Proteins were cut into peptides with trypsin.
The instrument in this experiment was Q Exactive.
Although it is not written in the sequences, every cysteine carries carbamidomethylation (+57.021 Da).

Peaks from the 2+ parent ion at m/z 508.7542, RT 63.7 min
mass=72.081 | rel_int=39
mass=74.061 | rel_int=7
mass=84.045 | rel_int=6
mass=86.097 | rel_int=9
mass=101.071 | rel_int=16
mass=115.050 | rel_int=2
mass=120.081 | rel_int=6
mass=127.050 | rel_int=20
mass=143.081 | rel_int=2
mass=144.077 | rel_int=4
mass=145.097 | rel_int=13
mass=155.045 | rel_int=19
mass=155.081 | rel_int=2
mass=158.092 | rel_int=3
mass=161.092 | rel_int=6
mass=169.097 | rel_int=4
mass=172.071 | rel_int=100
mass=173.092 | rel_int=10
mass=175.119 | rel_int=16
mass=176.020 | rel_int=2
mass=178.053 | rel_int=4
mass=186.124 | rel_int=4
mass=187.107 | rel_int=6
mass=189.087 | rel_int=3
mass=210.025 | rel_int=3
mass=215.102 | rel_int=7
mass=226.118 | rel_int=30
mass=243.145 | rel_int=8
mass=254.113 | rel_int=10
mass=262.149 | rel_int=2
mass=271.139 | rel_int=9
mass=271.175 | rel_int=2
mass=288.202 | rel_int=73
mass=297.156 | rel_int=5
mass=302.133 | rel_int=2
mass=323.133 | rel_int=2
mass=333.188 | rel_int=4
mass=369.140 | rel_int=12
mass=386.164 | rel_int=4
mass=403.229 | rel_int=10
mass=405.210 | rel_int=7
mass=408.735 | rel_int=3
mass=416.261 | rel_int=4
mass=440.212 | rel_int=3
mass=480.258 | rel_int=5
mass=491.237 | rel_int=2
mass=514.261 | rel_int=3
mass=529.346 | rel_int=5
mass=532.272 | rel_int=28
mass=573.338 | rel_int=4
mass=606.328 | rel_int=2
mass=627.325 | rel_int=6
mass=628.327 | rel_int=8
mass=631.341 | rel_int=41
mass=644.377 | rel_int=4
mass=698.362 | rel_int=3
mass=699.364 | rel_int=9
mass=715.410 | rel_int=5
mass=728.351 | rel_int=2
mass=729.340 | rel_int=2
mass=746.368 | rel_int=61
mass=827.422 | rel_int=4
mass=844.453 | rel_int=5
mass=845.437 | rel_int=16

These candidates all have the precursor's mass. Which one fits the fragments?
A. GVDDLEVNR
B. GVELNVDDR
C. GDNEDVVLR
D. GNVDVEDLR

Option D. Count of matched b and y ions: 2 for A, 1 for B, 3 for C and 10 for D.

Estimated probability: 99%
Assignments: V immonium at 72.081; E-H2O immonium at 84.045; L/I immonium at 86.097; a_2 at 144.077; b_2-NH3 at 155.045; y_1-NH3 at 158.092; b_2 at 172.071; y_1 at 175.119; internal VD-CO at 187.107; internal VD at 215.102; a_3 at 243.145; b_3-NH3 at 254.113; b_3 at 271.139; y_2-NH3 at 271.175; y_2 at 288.202; b_4-NH3 at 369.140; b_4 at 386.164; y_3 at 403.229; y_4-H2O at 514.261; y_4 at 532.272; y_5 at 631.341; y_6-H2O at 728.351; y_6-NH3 at 729.340; y_6 at 746.368; y_7-H2O at 827.422; y_7 at 845.437
Looks chimeric with: TSQAFFASR (2+), giving b_2 at 189.087; y_2 at 262.149; y_3 at 333.188; y_4 at 480.258; y_5 at 627.325; y_6 at 698.362